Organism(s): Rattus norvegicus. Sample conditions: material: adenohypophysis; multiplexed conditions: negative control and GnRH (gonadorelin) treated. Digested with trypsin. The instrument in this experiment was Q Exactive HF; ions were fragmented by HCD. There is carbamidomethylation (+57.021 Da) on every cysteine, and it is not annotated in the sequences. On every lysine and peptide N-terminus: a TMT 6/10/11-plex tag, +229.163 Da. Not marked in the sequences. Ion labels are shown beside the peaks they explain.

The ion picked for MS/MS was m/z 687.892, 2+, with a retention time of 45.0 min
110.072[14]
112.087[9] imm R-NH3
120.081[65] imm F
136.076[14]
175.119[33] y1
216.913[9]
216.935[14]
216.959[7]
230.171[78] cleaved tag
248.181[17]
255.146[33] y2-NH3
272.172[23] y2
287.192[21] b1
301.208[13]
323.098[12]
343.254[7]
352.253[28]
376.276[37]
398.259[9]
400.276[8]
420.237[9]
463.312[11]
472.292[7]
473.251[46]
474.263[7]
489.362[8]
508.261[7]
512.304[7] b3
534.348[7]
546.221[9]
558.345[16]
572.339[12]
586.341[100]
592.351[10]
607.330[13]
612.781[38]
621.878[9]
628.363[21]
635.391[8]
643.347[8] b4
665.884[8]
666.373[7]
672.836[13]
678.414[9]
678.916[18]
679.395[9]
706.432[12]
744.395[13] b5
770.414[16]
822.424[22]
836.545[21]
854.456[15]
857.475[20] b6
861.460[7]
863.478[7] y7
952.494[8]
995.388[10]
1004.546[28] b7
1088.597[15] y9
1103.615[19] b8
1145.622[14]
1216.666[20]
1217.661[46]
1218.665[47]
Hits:
1) GPQMTLFVPR (0.99)
Modifications: only the fixed ones; Calculated mass: 1373.7692 Da; Cleavages seen: 8 of 9; Observed mass: 1373.769 Da; Residues the ladder does not order: P2-Q3
Another precursor seems to contribute: NGNLPEFGDAIATASK, 3+, precursor 688.38. Ions: y1 376.28 | y2 463.31 | y3 534.35 | b4 628.36 | y4 635.39 | y5 706.43 | b6 854.46